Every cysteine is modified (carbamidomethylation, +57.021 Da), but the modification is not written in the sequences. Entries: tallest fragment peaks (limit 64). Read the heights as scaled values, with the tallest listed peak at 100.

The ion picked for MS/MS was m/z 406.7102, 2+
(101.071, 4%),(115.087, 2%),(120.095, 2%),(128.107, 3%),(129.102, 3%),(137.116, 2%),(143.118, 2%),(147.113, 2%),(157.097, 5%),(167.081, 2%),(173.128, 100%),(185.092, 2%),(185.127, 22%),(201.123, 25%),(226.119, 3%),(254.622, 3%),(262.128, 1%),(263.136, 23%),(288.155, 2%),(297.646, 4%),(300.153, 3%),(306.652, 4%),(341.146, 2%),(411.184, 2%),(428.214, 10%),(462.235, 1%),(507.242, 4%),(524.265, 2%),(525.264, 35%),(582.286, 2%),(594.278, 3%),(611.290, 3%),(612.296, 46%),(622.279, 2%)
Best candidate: SLSPQDR(+10)
Estimated confidence: 99%
Error: -0.6 ppm | Matched intensity: 90% | Bond coverage: 5 of 6 | Species: Homo sapiens
What each peak is: 185.127 y1 | 300.153 y2 | 428.214 y3 | 525.264 y4 | 263.136 y4^2 | 612.296 y5 | 306.652 y5^2 | 201.123 b2 | 288.155 b3 | 411.184 y3-NH3 | 254.622 y4-NH3^2 | 297.646 y5-H2O^2 | 173.128 a2 | 157.097 SP-CO internal | 167.081 SP-H2O internal | 185.092 SP internal | 226.119 PQ internal | 341.146 PQD internal | 101.071 Imm-Q

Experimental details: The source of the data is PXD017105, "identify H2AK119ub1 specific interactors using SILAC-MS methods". The sample was sourced from Homo sapiens. The study seeks nuclear proteins that bind specifically to nucleosomes carrying H2A lysine 119 monoubiquitination. Immobilised unmodified H2A or H2AK119ub1 mononucleosomes were incubated with SILAC light or heavy 293T nuclear extracts, and the pull-downs were combined and analysed in forward and label-swapped reverse experiments, each in duplicate. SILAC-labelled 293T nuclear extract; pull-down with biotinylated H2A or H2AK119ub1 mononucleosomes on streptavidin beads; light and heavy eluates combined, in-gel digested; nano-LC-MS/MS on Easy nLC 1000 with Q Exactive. Experimental condition: strain: HEK293T; material: nuclear extract pull-down; extract: mononucleosome pull-down, in-gel digest; bait: H2AK119ub1 mononucleosome and unmodified H2A mononucleosome mixed. For digestion, trypsin was used. Precursors were fragmented using HCD; instrument: Q Exactive.